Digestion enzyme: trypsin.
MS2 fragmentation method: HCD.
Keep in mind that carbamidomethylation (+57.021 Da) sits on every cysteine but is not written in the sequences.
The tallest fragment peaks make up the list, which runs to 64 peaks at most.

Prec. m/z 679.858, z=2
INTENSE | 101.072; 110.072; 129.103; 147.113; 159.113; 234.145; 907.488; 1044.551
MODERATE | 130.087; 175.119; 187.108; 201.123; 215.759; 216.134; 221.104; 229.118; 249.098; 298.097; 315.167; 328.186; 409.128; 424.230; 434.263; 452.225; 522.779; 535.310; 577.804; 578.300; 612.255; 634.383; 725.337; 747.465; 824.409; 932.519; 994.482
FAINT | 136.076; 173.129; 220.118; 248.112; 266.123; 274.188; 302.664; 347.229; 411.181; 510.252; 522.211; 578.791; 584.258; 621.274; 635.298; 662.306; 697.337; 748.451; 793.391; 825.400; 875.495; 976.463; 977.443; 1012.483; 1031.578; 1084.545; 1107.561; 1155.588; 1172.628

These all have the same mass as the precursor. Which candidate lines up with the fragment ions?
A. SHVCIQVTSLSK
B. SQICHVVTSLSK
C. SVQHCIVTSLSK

Candidate C. Matching b and y ions: 9 for A, 9 for B and 17 for C.

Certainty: firm
Peak identities: immonium Q at 101.072 | immonium H at 110.072 | y1-18 at 129.103 | y1-17 at 130.087 | y1 at 147.113 | a2 at 159.113 | int. VT-28 at 173.129 | b2 at 187.108 | int. VT at 201.123 | y2-18 at 216.134 | y2 at 234.145 | int. QH at 266.123 | int. HC at 298.097 | b3 at 315.167 | y3 at 347.229 | int. HCI at 411.181 | a4 at 424.230 | y4 at 434.263 | b4 at 452.225 | int. HCIV at 510.252 | y9^2+ at 522.779 | y5 at 535.310 | y10-18^2+ at 577.804 | y10-17^2+ at 578.300 | a5 at 584.258 | b5 at 612.255 | y6 at 634.383 | b6 at 725.337 | y7 at 747.465 | b7 at 824.409 | y8 at 907.488 | b9-18 at 994.482 | b9 at 1012.483 | y9 at 1044.551 | b10-18 at 1107.561 | y10-17 at 1155.588